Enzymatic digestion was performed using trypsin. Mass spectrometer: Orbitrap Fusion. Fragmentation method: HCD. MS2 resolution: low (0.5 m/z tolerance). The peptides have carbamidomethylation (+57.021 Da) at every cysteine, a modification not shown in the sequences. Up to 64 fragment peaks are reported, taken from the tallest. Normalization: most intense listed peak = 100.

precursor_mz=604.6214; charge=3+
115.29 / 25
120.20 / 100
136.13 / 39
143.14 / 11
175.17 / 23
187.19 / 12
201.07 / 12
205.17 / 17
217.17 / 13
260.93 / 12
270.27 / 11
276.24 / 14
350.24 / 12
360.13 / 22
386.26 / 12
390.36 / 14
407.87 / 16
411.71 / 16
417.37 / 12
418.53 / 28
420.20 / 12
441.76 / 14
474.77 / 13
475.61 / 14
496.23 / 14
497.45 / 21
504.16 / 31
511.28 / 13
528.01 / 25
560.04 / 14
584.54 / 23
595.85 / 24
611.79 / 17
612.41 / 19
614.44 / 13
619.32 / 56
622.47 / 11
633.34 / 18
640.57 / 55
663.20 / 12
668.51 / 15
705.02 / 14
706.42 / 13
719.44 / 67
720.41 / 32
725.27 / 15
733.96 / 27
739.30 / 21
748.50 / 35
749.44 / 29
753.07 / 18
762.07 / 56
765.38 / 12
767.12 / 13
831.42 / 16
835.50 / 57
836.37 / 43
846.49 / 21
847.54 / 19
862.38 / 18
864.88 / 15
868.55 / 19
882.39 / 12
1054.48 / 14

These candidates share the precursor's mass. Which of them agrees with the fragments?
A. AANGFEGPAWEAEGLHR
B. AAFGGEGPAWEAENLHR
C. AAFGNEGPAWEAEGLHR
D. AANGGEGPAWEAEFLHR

Option B. Matches among the b and y ions: 5 for A, 13 for B, 5 for C and 6 for D.

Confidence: 99%
Fragment matches: {"120.20": "imm(F)", "143.14": "b2", "175.17": "y1", "270.27": "y4^2", "386.26": "b5-H2O", "528.01": "y8^2", "611.79": "y10^2", "640.57": "y11^2", "668.51": "y5", "705.02": "y12^2", "739.30": "y6", "762.07": "y14^2", "835.50": "y15^2", "868.55": "y7", "1054.48": "y8"}